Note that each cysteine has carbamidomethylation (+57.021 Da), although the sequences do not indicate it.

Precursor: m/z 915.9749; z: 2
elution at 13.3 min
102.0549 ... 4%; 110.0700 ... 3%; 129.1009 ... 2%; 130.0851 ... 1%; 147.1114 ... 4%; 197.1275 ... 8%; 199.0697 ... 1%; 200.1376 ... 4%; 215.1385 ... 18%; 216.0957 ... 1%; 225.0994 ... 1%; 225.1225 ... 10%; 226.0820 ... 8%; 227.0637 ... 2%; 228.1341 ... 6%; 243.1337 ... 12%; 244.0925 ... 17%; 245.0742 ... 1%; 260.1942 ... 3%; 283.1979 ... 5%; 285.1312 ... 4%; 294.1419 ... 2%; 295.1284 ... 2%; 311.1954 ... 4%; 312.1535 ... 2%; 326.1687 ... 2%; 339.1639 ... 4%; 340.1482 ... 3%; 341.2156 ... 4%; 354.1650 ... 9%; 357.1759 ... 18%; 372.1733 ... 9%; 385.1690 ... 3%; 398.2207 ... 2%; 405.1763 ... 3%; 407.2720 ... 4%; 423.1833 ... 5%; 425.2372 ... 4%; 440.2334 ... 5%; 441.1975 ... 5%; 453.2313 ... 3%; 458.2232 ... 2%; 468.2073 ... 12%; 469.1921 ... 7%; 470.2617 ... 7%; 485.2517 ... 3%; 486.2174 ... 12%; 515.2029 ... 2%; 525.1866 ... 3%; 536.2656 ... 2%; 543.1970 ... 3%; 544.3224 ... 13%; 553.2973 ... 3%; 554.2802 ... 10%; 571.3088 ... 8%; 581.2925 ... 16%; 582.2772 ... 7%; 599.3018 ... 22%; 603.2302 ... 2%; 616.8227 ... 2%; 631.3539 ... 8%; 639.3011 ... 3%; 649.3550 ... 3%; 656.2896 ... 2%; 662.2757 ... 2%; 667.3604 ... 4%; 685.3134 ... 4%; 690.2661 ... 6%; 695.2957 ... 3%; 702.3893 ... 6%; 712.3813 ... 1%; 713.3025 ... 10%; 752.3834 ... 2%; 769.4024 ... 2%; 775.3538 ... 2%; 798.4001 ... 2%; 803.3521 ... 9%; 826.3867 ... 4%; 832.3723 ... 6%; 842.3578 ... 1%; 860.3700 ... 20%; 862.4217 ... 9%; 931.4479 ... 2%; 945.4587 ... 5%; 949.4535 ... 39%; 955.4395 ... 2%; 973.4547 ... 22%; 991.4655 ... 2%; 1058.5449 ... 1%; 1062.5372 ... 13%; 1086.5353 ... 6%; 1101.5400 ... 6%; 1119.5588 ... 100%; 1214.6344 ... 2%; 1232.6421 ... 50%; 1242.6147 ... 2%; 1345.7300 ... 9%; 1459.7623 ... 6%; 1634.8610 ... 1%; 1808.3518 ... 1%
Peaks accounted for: 147.1114 y1, 260.1942 y2, 544.3224 y4, 631.3539 y5, 702.3893 y6, 862.4217 y7, 949.4535 y8, 1062.5372 y9, 1119.5588 y10, 1232.6421 y11, 616.8227 y11++, 1345.7300 y12, 1459.7623 y13, 243.1337 b2, 372.1733 b3, 486.2174 b4, 599.3018 b5, 712.3813 b6, 769.4024 b7, 129.1009 y1-H2O, 130.0851 y1-NH3, 931.4479 y8-H2O, 1101.5400 y10-H2O, 1214.6344 y11-H2O, 225.1225 b2-H2O, 354.1650 b3-H2O, 468.2073 b4-H2O, 469.1921 b4-NH3, 581.2925 b5-H2O, 582.2772 b5-NH3, 752.3834 b7-NH3, 102.0549 a1, 215.1385 a2, 458.2232 a4, 571.3088 a5, 200.1376 internal NL-CO, 216.0957 internal EN-CO, 225.0994 internal SH, 226.0820 internal EN-H2O, 228.1341 internal NL, 244.0925 internal EN, 285.1312 internal HF, 339.1639 internal LEN-H2O, 341.2156 internal NLI, 357.1759 internal LEN, 470.2617 internal LENL, 485.2517 internal SHFL, 110.0700 imm(H)
Peptide call: ELENLIGISCASHFLK (confidence 99%)
Modifications: only the fixed ones | Elemental formula: C81H131N21O25S | Cleavages seen: 13 of 15 | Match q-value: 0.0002

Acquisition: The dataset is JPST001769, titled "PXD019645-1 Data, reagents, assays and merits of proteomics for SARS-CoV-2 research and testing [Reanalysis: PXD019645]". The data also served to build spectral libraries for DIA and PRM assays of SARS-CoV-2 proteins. The digest was prepared with trypsin. Run on Orbitrap Fusion Lumos.